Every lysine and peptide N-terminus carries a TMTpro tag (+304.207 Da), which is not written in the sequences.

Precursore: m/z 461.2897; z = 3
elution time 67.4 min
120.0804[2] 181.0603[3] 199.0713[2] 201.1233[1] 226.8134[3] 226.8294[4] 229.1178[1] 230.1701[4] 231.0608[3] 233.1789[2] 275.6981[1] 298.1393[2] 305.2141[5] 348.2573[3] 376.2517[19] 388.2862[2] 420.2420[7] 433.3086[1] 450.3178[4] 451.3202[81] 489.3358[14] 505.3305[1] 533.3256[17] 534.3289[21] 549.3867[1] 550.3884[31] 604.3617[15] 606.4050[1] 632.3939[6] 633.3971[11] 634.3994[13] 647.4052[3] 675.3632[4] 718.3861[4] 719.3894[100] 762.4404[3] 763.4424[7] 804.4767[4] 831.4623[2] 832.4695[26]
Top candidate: ALDDLVK
Est. probability: 50%
Also possible: AIDDLVK [50%]
Interpreted peaks for the leading candidate:
- 201.1233: internal-LD-CO
- 229.1178: internal-LD
- 231.0608: internal-DD
- 275.6981: y2++
- 305.2141: cleaved tag
- 348.2573: a1+
- 376.2517: b1+
- 433.3086: y1-H2O+
- 451.3202: y1+
- 489.3358: b2+
- 550.3884: y2+
- 604.3617: b3+
- 719.3894: b4+
- 804.4767: a5+
- 832.4695: b5+

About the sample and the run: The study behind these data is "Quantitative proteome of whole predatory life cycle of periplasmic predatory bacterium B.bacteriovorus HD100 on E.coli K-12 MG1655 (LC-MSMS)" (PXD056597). The sample derives from Bdellovibrio bacteriovorus HD100. The sample: strain: HD100 and K-12 MG1655; material: cell pellet; genotype: wild type; medium: Ca/HEPES buffer. The digest was prepared with trypsin. Mass spectrometer used: Orbitrap Fusion Lumos.